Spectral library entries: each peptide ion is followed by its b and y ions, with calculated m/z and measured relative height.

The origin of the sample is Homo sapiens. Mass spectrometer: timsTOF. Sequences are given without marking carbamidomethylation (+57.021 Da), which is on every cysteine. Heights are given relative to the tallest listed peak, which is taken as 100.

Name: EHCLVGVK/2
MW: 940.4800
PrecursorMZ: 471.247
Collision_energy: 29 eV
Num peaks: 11
246.181 59 y2
267.109 11 b2
303.203 36 y3
402.271 80 y4
427.139 68 b3
515.355 43 y5
540.224 61 b4
639.292 27 b5
675.386 98 y6
696.313 100 b6
795.382 32 b7

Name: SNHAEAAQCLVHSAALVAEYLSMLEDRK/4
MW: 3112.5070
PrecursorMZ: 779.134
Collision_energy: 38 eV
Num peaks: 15
270.114 36 b5^2+
339.141 85 b3
439.724 58 y7^2+
539.221 45 b5
547.283 66 y4
642.319 64 y10^2+
660.367 78 y5
774.355 85 b15^2+
791.408 24 y6
830.897 62 b16^2+
854.951 85 y15^2+
878.440 38 y7
915.949 52 b18^2+
966.996 100 y17^2+
991.524 29 y8

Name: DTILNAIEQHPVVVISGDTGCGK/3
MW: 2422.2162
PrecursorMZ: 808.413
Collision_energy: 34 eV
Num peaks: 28
217.082 89 b2
330.166 94 b3
421.186 30 y4
443.250 51 b4
447.703 63 y9^2+
497.237 60 y10^2+
522.234 33 y5
557.293 41 b5
568.291 73 b10^2+
628.330 50 b6
644.832 67 y13^2+
694.282 37 y7
715.886 81 b13^2+
741.414 26 b7
765.420 47 b14^2+
781.315 40 y8
841.912 40 y16^2+
865.478 43 b16^2+
894.399 53 y9
898.454 88 y17^2+
933.973 33 y18^2+
990.994 70 y19^2+
993.467 100 y10
1047.536 43 y20^2+
1092.535 52 y11
1104.078 47 y21^2+
1288.657 23 y13
1430.764 23 b13

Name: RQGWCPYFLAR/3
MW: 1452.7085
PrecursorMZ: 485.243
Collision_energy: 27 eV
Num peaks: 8
342.188 95 b3
359.240 92 y3
506.309 47 y4
528.268 58 b4
669.372 44 y5
688.298 100 b5
766.425 49 y6
948.414 61 b7

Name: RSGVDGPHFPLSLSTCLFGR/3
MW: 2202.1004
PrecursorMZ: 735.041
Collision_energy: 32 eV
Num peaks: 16
403.699 92 b8^2+
477.233 44 b9^2+
515.257 25 b5
572.279 57 b6
582.301 81 b11^2+
625.832 58 y11^2+
682.359 56 b13^2+
725.875 100 b14^2+
806.390 46 b8
840.403 53 y7
844.932 39 y15^2+
953.487 58 y8
986.491 54 b18^2+
1040.519 47 y9
1050.512 38 b10
1250.656 58 y11

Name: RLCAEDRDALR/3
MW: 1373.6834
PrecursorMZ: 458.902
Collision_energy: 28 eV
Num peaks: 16
288.203 34 y2
315.688 52 y5^2+
359.240 100 y3
373.201 69 y6^2+
430.223 58 b3
473.241 48 y8^2+
474.267 51 y4
501.260 12 b4
508.733 26 b8^2+
544.251 47 b9^2+
553.256 20 y9^2+
600.793 51 b10^2+
609.798 51 y10^2+
630.303 36 b5
745.330 25 b6
745.395 42 y6

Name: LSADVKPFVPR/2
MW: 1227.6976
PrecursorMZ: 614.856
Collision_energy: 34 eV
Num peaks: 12
272.160 23 b3
371.240 30 y3
387.187 40 b4
518.309 10 y4
614.351 7 b6
615.361 100 y5
743.456 19 y6
842.525 22 y7
957.540 17 b9
957.552 23 y8
1028.589 22 y9
1115.621 16 y10

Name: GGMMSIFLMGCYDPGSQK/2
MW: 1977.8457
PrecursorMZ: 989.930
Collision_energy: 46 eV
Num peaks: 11
464.163 25 b5
516.278 90 y5
577.247 57 b6
724.316 54 b7
837.400 46 b8
954.399 60 y8
968.440 25 b9
1011.420 60 y9
1142.460 10 y10
1255.545 49 y11
1402.613 100 y12